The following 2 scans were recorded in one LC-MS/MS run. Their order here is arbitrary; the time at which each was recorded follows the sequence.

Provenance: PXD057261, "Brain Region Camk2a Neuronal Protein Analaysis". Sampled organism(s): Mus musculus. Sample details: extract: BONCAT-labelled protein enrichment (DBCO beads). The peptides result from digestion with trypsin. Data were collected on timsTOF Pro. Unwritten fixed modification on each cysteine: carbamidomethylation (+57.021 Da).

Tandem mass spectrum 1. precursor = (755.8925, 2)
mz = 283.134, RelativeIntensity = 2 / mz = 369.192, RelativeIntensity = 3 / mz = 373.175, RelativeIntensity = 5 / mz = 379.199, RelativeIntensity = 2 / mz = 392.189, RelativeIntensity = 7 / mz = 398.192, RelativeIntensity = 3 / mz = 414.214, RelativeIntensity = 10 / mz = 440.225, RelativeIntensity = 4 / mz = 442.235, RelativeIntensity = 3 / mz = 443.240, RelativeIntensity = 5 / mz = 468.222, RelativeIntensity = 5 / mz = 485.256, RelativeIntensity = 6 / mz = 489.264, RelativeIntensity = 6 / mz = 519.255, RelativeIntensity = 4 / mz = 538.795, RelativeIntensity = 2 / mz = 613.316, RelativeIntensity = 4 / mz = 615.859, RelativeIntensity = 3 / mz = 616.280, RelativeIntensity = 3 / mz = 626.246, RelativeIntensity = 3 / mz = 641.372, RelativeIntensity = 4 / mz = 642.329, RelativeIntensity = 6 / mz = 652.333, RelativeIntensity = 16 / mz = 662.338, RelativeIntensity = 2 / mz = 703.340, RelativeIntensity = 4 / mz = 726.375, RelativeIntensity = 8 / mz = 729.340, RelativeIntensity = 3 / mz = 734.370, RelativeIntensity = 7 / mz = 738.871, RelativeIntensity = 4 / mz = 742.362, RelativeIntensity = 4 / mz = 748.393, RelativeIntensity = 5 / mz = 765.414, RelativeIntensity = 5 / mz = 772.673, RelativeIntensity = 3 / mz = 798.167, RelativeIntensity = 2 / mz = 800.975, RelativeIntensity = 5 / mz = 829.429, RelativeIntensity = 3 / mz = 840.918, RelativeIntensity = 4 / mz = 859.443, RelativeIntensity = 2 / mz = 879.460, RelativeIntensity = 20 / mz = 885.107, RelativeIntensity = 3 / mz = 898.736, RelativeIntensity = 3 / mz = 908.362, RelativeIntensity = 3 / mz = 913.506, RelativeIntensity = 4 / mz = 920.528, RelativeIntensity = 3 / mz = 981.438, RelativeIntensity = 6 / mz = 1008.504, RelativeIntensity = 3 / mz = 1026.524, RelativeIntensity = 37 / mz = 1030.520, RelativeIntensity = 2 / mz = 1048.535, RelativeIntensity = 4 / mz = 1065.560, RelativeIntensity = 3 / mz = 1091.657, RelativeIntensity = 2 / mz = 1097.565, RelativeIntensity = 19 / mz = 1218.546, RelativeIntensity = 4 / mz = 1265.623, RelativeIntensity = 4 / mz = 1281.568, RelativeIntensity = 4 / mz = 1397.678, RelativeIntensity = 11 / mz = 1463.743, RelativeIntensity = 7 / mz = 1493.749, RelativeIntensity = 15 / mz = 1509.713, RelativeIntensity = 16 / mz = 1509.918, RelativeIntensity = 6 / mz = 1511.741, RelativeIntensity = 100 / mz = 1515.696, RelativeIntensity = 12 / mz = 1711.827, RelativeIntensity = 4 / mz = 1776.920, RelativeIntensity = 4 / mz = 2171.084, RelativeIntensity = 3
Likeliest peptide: LNWAFNLYDINK
Reliability: confident, 98%
Fragment annotation:
mz = 283.134, RelativeIntensity = 2, ann = ? / mz = 369.192, RelativeIntensity = 3, ann = ? / mz = 373.175, RelativeIntensity = 5, ann = ? / mz = 379.199, RelativeIntensity = 2, ann = ? / mz = 392.189, RelativeIntensity = 7, ann = ? / mz = 398.192, RelativeIntensity = 3, ann = ? / mz = 414.214, RelativeIntensity = 10, ann = b3 / mz = 440.225, RelativeIntensity = 4, ann = y7++ / mz = 442.235, RelativeIntensity = 3, ann = ? / mz = 443.240, RelativeIntensity = 5, ann = ? / mz = 468.222, RelativeIntensity = 5, ann = b4-NH3 / mz = 485.256, RelativeIntensity = 6, ann = b4 / mz = 489.264, RelativeIntensity = 6, ann = y4 / mz = 519.255, RelativeIntensity = 4, ann = ? / mz = 538.795, RelativeIntensity = 2, ann = ? / mz = 613.316, RelativeIntensity = 4, ann = ? / mz = 615.859, RelativeIntensity = 3, ann = ? / mz = 616.280, RelativeIntensity = 3, ann = ? / mz = 626.246, RelativeIntensity = 3, ann = ? / mz = 641.372, RelativeIntensity = 4, ann = ? / mz = 642.329, RelativeIntensity = 6, ann = y10++ / mz = 652.333, RelativeIntensity = 16, ann = y5 / mz = 662.338, RelativeIntensity = 2, ann = ? / mz = 703.340, RelativeIntensity = 4, ann = ? / mz = 726.375, RelativeIntensity = 8, ann = ? / mz = 729.340, RelativeIntensity = 3, ann = b6-NH3 / mz = 734.370, RelativeIntensity = 7, ann = ? / mz = 738.871, RelativeIntensity = 4, ann = ? / mz = 742.362, RelativeIntensity = 4, ann = ? / mz = 748.393, RelativeIntensity = 5, ann = y6-NH3 / mz = 765.414, RelativeIntensity = 5, ann = y6 / mz = 772.673, RelativeIntensity = 3, ann = ? / mz = 798.167, RelativeIntensity = 2, ann = ? / mz = 800.975, RelativeIntensity = 5, ann = ? / mz = 829.429, RelativeIntensity = 3, ann = ? / mz = 840.918, RelativeIntensity = 4, ann = ? / mz = 859.443, RelativeIntensity = 2, ann = b7 / mz = 879.460, RelativeIntensity = 20, ann = y7 / mz = 885.107, RelativeIntensity = 3, ann = ? / mz = 898.736, RelativeIntensity = 3, ann = ? / mz = 908.362, RelativeIntensity = 3, ann = ? / mz = 913.506, RelativeIntensity = 4, ann = ? / mz = 920.528, RelativeIntensity = 3, ann = ? / mz = 981.438, RelativeIntensity = 6, ann = ? / mz = 1008.504, RelativeIntensity = 3, ann = y8-H2O / mz = 1026.524, RelativeIntensity = 37, ann = y8 / mz = 1030.520, RelativeIntensity = 2, ann = ? / mz = 1048.535, RelativeIntensity = 4, ann = ? / mz = 1065.560, RelativeIntensity = 3, ann = ? / mz = 1091.657, RelativeIntensity = 2, ann = ? / mz = 1097.565, RelativeIntensity = 19, ann = y9 / mz = 1218.546, RelativeIntensity = 4, ann = ? / mz = 1265.623, RelativeIntensity = 4, ann = y10-H2O / mz = 1281.568, RelativeIntensity = 4, ann = ? / mz = 1397.678, RelativeIntensity = 11, ann = y11 / mz = 1463.743, RelativeIntensity = 7, ann = ? / mz = 1493.749, RelativeIntensity = 15, ann = ? / mz = 1509.713, RelativeIntensity = 16, ann = ? / mz = 1509.918, RelativeIntensity = 6, ann = ? / mz = 1511.741, RelativeIntensity = 100, ann = ? / mz = 1515.696, RelativeIntensity = 12, ann = ? / mz = 1711.827, RelativeIntensity = 4, ann = ? / mz = 1776.920, RelativeIntensity = 4, ann = ? / mz = 2171.084, RelativeIntensity = 3, ann = ?
Eluted at 28.9 min

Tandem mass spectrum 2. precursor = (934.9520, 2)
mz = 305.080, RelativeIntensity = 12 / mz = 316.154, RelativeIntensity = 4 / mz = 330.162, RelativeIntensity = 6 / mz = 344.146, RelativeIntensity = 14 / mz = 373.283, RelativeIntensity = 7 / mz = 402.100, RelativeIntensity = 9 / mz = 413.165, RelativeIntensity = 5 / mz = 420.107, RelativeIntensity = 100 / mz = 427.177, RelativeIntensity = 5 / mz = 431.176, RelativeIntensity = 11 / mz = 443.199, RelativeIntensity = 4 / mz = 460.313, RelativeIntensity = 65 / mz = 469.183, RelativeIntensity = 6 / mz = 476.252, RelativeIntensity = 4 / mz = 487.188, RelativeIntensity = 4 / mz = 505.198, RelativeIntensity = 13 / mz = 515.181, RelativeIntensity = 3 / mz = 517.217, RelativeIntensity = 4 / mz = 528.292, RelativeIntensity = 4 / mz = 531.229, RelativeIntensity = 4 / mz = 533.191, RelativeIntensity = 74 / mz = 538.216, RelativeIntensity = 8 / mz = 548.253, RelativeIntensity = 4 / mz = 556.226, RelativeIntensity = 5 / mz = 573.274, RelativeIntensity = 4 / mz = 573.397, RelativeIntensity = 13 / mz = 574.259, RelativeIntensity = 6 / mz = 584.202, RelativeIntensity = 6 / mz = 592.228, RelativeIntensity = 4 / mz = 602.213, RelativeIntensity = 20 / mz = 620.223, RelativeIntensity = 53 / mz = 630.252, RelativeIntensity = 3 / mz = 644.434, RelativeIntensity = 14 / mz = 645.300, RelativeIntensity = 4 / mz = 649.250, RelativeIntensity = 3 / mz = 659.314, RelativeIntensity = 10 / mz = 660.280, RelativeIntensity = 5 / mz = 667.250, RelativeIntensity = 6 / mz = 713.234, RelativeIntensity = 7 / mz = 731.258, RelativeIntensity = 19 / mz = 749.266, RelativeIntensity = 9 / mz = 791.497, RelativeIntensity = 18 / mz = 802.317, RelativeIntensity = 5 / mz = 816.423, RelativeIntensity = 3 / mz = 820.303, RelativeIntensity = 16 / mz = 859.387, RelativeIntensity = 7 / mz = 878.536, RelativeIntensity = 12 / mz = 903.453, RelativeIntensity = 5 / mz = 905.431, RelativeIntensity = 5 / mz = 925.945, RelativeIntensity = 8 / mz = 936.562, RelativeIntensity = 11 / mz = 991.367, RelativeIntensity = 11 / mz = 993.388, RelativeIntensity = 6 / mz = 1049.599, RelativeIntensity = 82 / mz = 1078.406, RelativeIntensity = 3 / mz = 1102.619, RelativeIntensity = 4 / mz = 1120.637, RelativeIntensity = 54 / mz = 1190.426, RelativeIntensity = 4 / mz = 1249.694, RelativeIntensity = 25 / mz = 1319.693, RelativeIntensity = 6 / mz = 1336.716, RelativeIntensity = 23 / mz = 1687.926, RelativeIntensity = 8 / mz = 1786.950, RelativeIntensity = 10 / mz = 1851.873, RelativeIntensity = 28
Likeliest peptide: [Acetyl]-M[Oxidation]DDLSEANGSFAISLLK
Reliability: confident, 99%
Fragment annotation:
mz = 305.080, RelativeIntensity = 12, ann = b2 / mz = 316.154, RelativeIntensity = 4, ann = ? / mz = 330.162, RelativeIntensity = 6, ann = ? / mz = 344.146, RelativeIntensity = 14, ann = internal-DDL / mz = 373.283, RelativeIntensity = 7, ann = y3 / mz = 402.100, RelativeIntensity = 9, ann = b3-H2O / mz = 413.165, RelativeIntensity = 5, ann = ? / mz = 420.107, RelativeIntensity = 100, ann = b3 / mz = 427.177, RelativeIntensity = 5, ann = ? / mz = 431.176, RelativeIntensity = 11, ann = internal-DDLS / mz = 443.199, RelativeIntensity = 4, ann = ? / mz = 460.313, RelativeIntensity = 65, ann = y4 / mz = 469.183, RelativeIntensity = 6, ann = ? / mz = 476.252, RelativeIntensity = 4, ann = ? / mz = 487.188, RelativeIntensity = 4, ann = ? / mz = 505.198, RelativeIntensity = 13, ann = a4 / mz = 515.181, RelativeIntensity = 3, ann = b4-H2O / mz = 517.217, RelativeIntensity = 4, ann = ? / mz = 528.292, RelativeIntensity = 4, ann = ? / mz = 531.229, RelativeIntensity = 4, ann = ? / mz = 533.191, RelativeIntensity = 74, ann = b4 / mz = 538.216, RelativeIntensity = 8, ann = ? / mz = 548.253, RelativeIntensity = 4, ann = ? / mz = 556.226, RelativeIntensity = 5, ann = b5-CH4SO / mz = 573.274, RelativeIntensity = 4, ann = ? / mz = 573.397, RelativeIntensity = 13, ann = y5 / mz = 574.259, RelativeIntensity = 6, ann = ? / mz = 584.202, RelativeIntensity = 6, ann = ? / mz = 592.228, RelativeIntensity = 4, ann = a5 / mz = 602.213, RelativeIntensity = 20, ann = b5-H2O / mz = 620.223, RelativeIntensity = 53, ann = b5 / mz = 630.252, RelativeIntensity = 3, ann = ? / mz = 644.434, RelativeIntensity = 14, ann = y6 / mz = 645.300, RelativeIntensity = 4, ann = ? / mz = 649.250, RelativeIntensity = 3, ann = ? / mz = 659.314, RelativeIntensity = 10, ann = ? / mz = 660.280, RelativeIntensity = 5, ann = ? / mz = 667.250, RelativeIntensity = 6, ann = ? / mz = 713.234, RelativeIntensity = 7, ann = ? / mz = 731.258, RelativeIntensity = 19, ann = b6-H2O / mz = 749.266, RelativeIntensity = 9, ann = b6 / mz = 791.497, RelativeIntensity = 18, ann = y7 / mz = 802.317, RelativeIntensity = 5, ann = ? / mz = 816.423, RelativeIntensity = 3, ann = ? / mz = 820.303, RelativeIntensity = 16, ann = b7 / mz = 859.387, RelativeIntensity = 7, ann = ? / mz = 878.536, RelativeIntensity = 12, ann = y8 / mz = 903.453, RelativeIntensity = 5, ann = ? / mz = 905.431, RelativeIntensity = 5, ann = ? / mz = 925.945, RelativeIntensity = 8, ann = parent-H2O++ / mz = 936.562, RelativeIntensity = 11, ann = ? / mz = 991.367, RelativeIntensity = 11, ann = b9 / mz = 993.388, RelativeIntensity = 6, ann = ? / mz = 1049.599, RelativeIntensity = 82, ann = y10 / mz = 1078.406, RelativeIntensity = 3, ann = b10 / mz = 1102.619, RelativeIntensity = 4, ann = y11-H2O / mz = 1120.637, RelativeIntensity = 54, ann = y11 / mz = 1190.426, RelativeIntensity = 4, ann = ? / mz = 1249.694, RelativeIntensity = 25, ann = ? / mz = 1319.693, RelativeIntensity = 6, ann = y13-NH3 / mz = 1336.716, RelativeIntensity = 23, ann = y13 / mz = 1687.926, RelativeIntensity = 8, ann = ? / mz = 1786.950, RelativeIntensity = 10, ann = ? / mz = 1851.873, RelativeIntensity = 28, ann = ?
Eluted at 29.8 min